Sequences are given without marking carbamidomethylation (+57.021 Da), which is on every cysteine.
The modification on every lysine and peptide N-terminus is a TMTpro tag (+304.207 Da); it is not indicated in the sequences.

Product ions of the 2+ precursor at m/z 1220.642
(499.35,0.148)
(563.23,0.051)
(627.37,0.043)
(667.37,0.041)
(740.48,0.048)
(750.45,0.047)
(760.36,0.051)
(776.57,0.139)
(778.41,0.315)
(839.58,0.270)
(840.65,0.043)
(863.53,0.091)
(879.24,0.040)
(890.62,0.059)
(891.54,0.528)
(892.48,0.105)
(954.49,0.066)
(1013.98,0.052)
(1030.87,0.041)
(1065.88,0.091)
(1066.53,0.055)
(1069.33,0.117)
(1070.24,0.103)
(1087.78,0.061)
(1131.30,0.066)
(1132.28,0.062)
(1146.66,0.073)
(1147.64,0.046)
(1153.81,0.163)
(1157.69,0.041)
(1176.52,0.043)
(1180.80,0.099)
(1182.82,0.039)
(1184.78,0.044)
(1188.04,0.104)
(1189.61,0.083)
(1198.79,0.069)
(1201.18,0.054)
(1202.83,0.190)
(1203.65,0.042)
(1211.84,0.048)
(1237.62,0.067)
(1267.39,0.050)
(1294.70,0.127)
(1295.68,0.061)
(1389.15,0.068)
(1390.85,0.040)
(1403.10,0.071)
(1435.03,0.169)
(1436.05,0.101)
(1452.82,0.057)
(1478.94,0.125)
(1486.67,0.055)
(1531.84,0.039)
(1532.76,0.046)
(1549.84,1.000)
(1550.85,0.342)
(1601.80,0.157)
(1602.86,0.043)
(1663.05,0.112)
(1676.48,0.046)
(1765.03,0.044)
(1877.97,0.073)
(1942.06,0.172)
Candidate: EESQLPGTGGPEDVLQPVQR, 0.99
Chemical formula: C98[13C]7H171N27[15N]2O37
Matched intensity: 65%
Bond coverage: 12 of 19
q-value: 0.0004
Protein: A-kinase anchor protein 12 (AKAP12, Q02952)
Taxon: Homo sapiens
Peaks accounted for: y4 = 499.35 | y5 = 627.37 | y6 = 740.48 | y7 = 839.58 | y8 = 954.49 | y10 = 1180.80 | y11 = 1237.62 | y12 = 1294.70 | y14 = 1452.82 | y15 = 1549.84 | y16 = 1663.05 | y18 = 1877.97 | b2 = 563.23 | b4 = 778.41 | b5 = 891.54 | b8 = 1146.66 | b9 = 1203.65 | b12 = 1486.67 | b13 = 1601.80 | b16 = 1942.06 | y9-NH3 = 1066.53 | y15-H2O = 1531.84 | y15-NH3 = 1532.76 | b4-H2O = 760.36 | a4 = 750.45 | a5 = 863.53 | precursor-H2O(2+) = 1211.84 | y7 M+1 = 840.65 | b5 M+1 = 892.48 | b8 M+1 = 1147.64 | y12 M+1 = 1295.68 | y15 M+1 = 1550.85 | b13 M+1 = 1602.86

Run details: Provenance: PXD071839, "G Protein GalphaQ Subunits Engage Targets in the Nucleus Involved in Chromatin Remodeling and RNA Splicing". The material is from Homo sapiens. Sample details: strain: HEK293A; material: cells; extract: streptavidin pulldown of biotinylated proteins; multiplexed conditions: Galphaq(Q209L)-TurboID, Galphaq(wild type)-TurboID, TurboID-CaaX control. Proteolysis was carried out with trypsin. The fragmentation method was CID, and the measurements were made on Orbitrap Fusion. Expect fragment mass errors of up to 0.5 m/z.